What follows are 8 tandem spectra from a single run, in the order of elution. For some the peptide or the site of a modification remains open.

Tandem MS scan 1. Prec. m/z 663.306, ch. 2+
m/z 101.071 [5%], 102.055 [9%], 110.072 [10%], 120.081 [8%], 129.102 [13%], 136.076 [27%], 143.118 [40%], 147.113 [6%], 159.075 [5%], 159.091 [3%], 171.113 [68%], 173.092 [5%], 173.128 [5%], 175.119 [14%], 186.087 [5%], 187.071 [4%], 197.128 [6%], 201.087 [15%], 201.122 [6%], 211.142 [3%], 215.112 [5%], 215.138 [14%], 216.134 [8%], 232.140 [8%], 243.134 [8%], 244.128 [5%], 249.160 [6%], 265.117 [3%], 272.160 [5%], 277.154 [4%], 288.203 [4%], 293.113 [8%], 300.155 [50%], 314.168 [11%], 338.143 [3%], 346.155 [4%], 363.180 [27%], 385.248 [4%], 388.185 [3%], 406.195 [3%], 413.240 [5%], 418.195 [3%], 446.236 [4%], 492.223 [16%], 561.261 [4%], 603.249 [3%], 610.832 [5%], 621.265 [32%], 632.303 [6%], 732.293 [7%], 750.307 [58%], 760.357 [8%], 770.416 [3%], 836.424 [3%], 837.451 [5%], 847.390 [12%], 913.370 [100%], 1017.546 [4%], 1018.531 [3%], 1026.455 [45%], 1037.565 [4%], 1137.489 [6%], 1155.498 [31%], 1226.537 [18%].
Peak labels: 175.119 [y1], 363.180 [y2], 492.223 [y3], 621.265 [y4], 750.307 [y5], 913.370 [y6], 1026.455 [y7], 1155.498 [y8], 1226.537 [y9], 171.113 [b2], 300.155 [b3], 413.240 [b4], 346.155 [y2-17], 603.249 [y4-18], 732.293 [y5-18], 1137.489 [y8-18], 143.118 [a2], 272.160 [a3], 173.092 [AE-28 internal], 201.087 [AE internal], 215.138 [EL-28 internal], 243.134 [EL internal], 249.160 [LY-28 internal], 265.117 [YE-28 internal], 277.154 [LY internal], 293.113 [YE internal], 314.168 [AEL internal], 388.185 [ELY-18 internal], 406.195 [ELY internal], 102.055 [immonium E], 136.076 [immonium Y]
Putative peptide: VAELYEEEM[Carbamidomethyl]R
Confidence: 70%
Other candidates: something unlisted [30%]
Precursor neutral mass: 1324.597 Da

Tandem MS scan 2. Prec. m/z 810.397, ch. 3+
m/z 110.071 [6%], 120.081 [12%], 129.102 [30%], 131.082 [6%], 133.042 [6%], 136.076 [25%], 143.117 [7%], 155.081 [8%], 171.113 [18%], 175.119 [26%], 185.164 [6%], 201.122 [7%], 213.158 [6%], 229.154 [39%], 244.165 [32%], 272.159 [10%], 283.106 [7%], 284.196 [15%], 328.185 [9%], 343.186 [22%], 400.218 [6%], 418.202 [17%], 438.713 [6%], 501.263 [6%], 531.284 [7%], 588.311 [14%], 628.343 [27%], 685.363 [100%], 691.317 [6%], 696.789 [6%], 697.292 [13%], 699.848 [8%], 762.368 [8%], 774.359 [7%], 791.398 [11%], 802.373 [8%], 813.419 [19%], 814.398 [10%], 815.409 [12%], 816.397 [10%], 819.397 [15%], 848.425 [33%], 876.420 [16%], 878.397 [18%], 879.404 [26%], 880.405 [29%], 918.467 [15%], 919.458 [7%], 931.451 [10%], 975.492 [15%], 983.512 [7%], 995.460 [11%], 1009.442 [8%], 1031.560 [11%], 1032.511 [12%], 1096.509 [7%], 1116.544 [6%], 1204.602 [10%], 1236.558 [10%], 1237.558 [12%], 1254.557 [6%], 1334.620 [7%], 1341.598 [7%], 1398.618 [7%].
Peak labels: 175.119 [y1], 418.202 [y3], 531.284 [y4], 588.311 [y5], 685.363 [y6], 343.186 [y6(2+)], 848.425 [y7], 995.460 [y8], 1096.509 [y9], 1398.618 [y13], 819.397 [b7], 918.467 [b8], 1031.560 [b9], 1032.511 [y9-64], 1236.558 [y11-18], 1237.558 [y11-17], 802.373 [b7-17], 791.398 [a7], 136.076 [immonium Y]
Putative peptide: KDLYANNVLSGGTTM[Oxidation]YPGIAD[Carbamidomethyl]R
Confidence: 75%
Other candidates: something unlisted [25%]
Precursor neutral mass: 2428.169 Da

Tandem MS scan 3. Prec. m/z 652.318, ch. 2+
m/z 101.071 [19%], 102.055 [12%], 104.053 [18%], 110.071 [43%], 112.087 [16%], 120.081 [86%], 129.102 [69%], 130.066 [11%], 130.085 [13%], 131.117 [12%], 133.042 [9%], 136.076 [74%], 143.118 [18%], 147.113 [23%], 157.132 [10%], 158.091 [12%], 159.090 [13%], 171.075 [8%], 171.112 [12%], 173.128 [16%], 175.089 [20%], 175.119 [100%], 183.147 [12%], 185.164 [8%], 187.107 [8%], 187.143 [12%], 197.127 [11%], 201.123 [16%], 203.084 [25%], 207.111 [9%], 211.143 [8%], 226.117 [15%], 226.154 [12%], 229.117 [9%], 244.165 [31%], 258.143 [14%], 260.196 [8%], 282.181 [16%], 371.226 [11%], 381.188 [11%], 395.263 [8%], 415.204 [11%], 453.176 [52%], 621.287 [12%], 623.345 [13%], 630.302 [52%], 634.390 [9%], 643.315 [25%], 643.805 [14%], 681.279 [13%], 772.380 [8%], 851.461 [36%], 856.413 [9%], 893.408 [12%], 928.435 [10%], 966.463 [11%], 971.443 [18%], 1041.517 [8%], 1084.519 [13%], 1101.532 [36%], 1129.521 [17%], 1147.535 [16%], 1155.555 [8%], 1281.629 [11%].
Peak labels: 175.119 [y1], 623.345 [y5], 851.461 [y7], 203.084 [b2], 453.176 [b4], 681.279 [b6], 966.463 [b9], 1129.521 [b10], 158.091 [y1-17], 971.443 [y8-17], 1084.519 [y9-17], 1155.555 [y10-17], 175.089 [a2], 643.315 [parent-18(2+)], 643.805 [parent-17(2+)], 102.055 [immonium E], 104.053 [immonium M], 112.087 [immonium R-17], 136.076 [immonium Y]
Putative peptide: MALDVEIATYR with a sodium ion in place of a proton (+21.982 Da) (unlocalised)
Confidence: 90%
Precursor neutral mass: 1302.621 Da

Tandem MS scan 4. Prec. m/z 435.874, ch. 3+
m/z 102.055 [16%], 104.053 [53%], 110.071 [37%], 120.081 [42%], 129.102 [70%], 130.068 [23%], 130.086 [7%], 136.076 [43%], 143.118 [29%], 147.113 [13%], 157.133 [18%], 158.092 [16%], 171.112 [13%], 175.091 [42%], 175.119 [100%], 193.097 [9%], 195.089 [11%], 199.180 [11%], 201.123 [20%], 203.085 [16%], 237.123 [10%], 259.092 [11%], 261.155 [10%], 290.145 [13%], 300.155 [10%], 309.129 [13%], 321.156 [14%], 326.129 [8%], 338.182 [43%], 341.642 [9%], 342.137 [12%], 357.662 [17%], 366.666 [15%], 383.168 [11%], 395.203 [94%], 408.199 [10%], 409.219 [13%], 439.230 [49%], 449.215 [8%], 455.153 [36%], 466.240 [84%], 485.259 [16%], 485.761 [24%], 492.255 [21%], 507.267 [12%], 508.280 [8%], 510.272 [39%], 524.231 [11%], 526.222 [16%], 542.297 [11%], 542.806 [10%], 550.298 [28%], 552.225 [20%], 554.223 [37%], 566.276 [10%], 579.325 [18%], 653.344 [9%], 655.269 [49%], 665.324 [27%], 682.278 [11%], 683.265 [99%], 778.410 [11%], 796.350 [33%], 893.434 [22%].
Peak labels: 175.119 [y1], 338.182 [y2], 439.230 [y3], 510.272 [y4], 203.085 [b2], 455.153 [b4], 554.223 [b5], 683.265 [b6], 796.350 [b7], 158.092 [y1-17], 321.156 [y2-17], 492.255 [y4-18], 175.091 [a2], 655.269 [a6], 102.055 [immonium E], 104.053 [immonium M], 136.076 [immonium Y]
Putative peptide: MALDVEIATYR plus an aluminium ion in place of three protons (+23.958 Da), site not determined
Confidence: 90%
Precursor neutral mass: 1304.600 Da

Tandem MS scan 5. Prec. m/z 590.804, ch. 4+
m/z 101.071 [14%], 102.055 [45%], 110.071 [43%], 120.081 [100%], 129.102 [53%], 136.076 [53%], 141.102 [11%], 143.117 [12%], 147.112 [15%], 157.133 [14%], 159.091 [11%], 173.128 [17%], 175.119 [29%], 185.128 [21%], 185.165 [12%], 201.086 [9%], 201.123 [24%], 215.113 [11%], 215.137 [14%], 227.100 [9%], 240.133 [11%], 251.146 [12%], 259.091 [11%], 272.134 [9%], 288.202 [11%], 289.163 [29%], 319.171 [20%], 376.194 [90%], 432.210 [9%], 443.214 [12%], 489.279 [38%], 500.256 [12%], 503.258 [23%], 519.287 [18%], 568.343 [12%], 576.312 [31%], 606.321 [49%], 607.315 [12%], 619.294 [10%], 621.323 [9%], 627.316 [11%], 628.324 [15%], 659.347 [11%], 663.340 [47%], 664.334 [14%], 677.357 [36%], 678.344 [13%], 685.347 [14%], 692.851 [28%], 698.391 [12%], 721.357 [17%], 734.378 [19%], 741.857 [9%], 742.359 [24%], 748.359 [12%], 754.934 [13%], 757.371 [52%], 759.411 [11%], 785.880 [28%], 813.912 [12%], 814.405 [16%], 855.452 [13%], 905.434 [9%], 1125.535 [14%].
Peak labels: none made
Putative peptide: no reliable match
Precursor neutral mass: 2359.187 Da

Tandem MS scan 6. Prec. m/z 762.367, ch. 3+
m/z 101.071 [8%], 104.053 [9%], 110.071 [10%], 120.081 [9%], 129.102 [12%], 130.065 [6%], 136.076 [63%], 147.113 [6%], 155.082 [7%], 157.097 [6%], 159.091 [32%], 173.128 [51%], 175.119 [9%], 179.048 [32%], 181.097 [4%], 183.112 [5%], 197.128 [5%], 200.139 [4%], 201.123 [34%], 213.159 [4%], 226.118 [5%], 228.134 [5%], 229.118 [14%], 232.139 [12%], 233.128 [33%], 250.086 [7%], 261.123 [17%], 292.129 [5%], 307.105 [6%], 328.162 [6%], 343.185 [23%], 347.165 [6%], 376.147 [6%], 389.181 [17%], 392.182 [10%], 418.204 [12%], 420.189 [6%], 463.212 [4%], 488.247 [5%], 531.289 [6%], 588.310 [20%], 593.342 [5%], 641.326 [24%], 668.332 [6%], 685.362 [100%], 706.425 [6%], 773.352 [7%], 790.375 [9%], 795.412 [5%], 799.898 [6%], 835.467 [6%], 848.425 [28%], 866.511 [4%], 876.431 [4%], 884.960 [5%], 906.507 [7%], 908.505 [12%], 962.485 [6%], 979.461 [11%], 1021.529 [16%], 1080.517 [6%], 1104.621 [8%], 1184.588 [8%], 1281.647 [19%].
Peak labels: 175.119 [y1], 347.165 [y2], 418.204 [y3], 531.289 [y4], 588.310 [y5], 685.362 [y6], 343.185 [y6(2+)], 848.425 [y7], 979.461 [y8], 1080.517 [y9], 229.118 [b2], 392.182 [b3], 790.375 [b7], 668.332 [y6-17], 773.352 [b7-17], 201.123 [a2], 155.082 [PG internal], 213.159 [VL internal], 233.128 [YP-28 internal], 261.123 [YP internal], 328.162 [NNV internal], 104.053 [immonium M], 136.076 [immonium Y]
Putative peptide: DLYANNVLSGGTTMYPGIAD[Carbamidomethyl]R
Confidence: 70%
Other candidates: something unlisted [30%]
Precursor neutral mass: 2284.079 Da

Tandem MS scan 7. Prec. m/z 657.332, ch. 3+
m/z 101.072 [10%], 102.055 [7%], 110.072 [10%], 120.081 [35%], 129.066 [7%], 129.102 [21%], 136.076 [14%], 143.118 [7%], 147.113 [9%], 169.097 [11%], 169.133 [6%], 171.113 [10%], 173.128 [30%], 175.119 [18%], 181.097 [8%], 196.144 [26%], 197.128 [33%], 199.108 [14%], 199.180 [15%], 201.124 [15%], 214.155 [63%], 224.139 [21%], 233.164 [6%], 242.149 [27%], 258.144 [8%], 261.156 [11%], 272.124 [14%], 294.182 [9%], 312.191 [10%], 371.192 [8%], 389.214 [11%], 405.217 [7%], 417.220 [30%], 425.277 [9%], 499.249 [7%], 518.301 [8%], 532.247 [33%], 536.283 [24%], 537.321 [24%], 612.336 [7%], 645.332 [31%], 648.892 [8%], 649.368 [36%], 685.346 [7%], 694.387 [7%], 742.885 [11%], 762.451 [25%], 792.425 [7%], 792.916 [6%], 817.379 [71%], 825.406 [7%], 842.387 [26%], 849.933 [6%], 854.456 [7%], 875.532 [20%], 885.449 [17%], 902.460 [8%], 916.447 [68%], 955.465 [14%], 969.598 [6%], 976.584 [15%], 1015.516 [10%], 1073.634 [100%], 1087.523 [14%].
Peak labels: 175.119 [y1], 417.220 [y3], 532.247 [y4], 645.332 [y5], 817.379 [y6], 916.447 [y7], 1015.516 [y8], 242.149 [b2], 499.249 [b4], 612.336 [b5], 842.387 [b7], 955.465 [b8], 224.139 [b2-18], 214.155 [a2], 371.192 [QEL internal], 101.072 [immonium Q], 102.055 [immonium E]
Putative peptide: LQQELDDLVVD[Carbamidomethyl]LDNQR
Confidence: 90%
Modified residues: carbamidomethylation on D11
Molecular formula: C82H136N24O32
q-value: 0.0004
Precursor neutral mass: 1968.974 Da
Stretches of unproven order: L1-Q2, Q3-E4, N14-Q15

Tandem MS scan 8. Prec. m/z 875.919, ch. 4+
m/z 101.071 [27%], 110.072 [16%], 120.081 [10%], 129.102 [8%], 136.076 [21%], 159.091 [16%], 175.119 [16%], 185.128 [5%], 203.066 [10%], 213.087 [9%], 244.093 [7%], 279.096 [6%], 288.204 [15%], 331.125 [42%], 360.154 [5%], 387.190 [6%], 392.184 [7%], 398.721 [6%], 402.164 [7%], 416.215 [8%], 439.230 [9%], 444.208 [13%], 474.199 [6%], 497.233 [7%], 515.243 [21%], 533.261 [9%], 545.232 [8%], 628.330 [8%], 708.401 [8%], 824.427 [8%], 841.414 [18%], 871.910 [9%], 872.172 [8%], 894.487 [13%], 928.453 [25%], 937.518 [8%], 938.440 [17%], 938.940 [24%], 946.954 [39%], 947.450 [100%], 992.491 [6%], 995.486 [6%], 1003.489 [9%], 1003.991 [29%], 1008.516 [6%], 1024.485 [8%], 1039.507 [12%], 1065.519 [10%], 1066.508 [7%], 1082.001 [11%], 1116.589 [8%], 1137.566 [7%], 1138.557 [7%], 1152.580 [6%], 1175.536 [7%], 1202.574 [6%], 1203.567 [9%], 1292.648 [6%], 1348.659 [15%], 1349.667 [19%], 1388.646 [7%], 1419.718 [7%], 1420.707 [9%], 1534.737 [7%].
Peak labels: none made
Putative peptide: none found
Precursor neutral mass: 3499.647 Da

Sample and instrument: Organism(s): Mus musculus. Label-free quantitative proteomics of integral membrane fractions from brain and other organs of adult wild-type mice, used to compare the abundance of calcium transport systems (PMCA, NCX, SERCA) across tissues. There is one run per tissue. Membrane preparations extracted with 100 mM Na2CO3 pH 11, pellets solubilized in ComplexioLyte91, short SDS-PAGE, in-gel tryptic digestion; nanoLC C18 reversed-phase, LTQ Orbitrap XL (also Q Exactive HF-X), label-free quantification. Conditions of this sample: genotype: wild type; material: bladder; extract: integral membrane fraction (carbonate-extracted); time: adult. Cleavage enzyme: trypsin.